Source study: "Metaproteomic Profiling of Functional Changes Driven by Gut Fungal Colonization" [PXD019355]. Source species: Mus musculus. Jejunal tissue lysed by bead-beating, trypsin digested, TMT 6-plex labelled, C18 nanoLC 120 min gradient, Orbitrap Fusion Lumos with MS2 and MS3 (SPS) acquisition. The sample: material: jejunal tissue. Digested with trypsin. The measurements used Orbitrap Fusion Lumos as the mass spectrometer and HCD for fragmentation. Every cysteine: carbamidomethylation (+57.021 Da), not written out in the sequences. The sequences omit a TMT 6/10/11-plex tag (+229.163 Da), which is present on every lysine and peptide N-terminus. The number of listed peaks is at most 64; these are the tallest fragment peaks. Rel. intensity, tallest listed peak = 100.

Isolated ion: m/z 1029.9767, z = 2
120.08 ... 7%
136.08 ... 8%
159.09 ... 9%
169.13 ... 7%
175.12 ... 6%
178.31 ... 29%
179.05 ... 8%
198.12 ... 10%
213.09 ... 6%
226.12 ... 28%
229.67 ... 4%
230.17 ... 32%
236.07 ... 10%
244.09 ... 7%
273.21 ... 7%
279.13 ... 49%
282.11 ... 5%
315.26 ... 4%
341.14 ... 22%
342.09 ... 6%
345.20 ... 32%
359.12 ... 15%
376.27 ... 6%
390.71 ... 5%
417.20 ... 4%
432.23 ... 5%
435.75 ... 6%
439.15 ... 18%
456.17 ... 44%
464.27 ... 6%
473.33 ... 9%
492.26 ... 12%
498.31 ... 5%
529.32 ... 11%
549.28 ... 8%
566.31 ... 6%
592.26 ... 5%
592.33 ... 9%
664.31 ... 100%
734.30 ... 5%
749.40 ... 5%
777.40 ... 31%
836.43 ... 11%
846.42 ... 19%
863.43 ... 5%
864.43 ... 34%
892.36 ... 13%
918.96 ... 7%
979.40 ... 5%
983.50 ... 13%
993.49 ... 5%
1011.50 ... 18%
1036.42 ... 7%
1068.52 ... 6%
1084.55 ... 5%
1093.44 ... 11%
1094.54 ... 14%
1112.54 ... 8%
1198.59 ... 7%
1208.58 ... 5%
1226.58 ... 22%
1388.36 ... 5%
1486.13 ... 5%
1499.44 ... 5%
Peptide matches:
* DFGDLSFTNVPQDDPY, 99%
Modifications: only the fixed ones; Elemental formula: C90[13C]4H132N19[15N]O32; Calculated mass: 2057.9421 Da; Precursor mass error: -1.6 ppm; Explained intensity: 70%; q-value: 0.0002; Protein: Arginase-2, mitochondrial (Arg2, O08691); Position in protein: 67-82; Cleavage: one end was not made by the enzyme; Order taken from the database: P11-D14, P15-Y16
Peak labels: {"b4": 664.31, "y2": 279.13, "PQDD internal": 456.17, "b6": 864.43, "b1": 345.20, "cleaved tag": 230.17, "b5": 777.40, "PQ internal": 226.12, "PQD internal": 341.14, "b9": 1226.58, "b6-H2O": 846.42, "b7": 1011.50, "QDD internal": 359.12, "b8-H2O": 1094.54, "a7": 983.50, "b2": 492.26, "a6": 836.43, "PQ-CO internal": 198.12, "immonium Y": 136.08, "b3": 549.28, "b8": 1112.54, "immonium F": 120.08, "a9": 1198.59, "QD internal": 244.09, "a2": 464.27, "DP internal": 213.09, "a8": 1084.55, "a5": 749.40, "b9-H2O": 1208.58, "b7-H2O": 993.49, "y6": 734.30}